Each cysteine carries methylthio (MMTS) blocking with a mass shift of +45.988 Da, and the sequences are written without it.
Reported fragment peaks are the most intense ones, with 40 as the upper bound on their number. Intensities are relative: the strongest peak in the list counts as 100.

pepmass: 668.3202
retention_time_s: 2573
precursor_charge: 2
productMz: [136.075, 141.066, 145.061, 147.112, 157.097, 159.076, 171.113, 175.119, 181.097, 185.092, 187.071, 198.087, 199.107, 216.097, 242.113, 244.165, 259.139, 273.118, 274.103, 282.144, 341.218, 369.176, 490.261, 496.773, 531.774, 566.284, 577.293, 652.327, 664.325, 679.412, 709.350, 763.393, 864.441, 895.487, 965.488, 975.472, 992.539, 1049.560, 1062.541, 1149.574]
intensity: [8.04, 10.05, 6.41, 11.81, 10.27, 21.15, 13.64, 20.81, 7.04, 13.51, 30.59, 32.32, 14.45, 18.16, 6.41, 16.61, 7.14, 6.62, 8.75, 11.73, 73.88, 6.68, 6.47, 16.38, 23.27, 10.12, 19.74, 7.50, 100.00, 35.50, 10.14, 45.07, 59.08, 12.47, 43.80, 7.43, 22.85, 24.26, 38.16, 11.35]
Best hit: GESPTTVSSSIDR
ID confidence: very strong
PTMs: none
Elemental formula: C53H90N16O24
Intensity explained: 59%
Measured neutral mass: 1334.626 Da
Ions assigned:
664.325: y6
864.441: y8
763.393: y7
965.488: y9
1062.541: y10
187.071: b2
531.774: y10²⁺
159.076: a2
175.119: y1
577.293: y5
199.107: int. PT
171.113: int. PT-CO
185.092: int. SP
1149.574: y11
157.097: int. SP-CO
566.284: y11-H2O²⁺
274.103: b3
181.097: int. PT-H2O
273.118: y2-NH3
490.261: y4

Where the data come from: The biological material was derived from Marchantia polymorpha. Proteolysis: trypsin. Acquisition details: instrument Orbitrap Exploris 480, fragmentation HCD.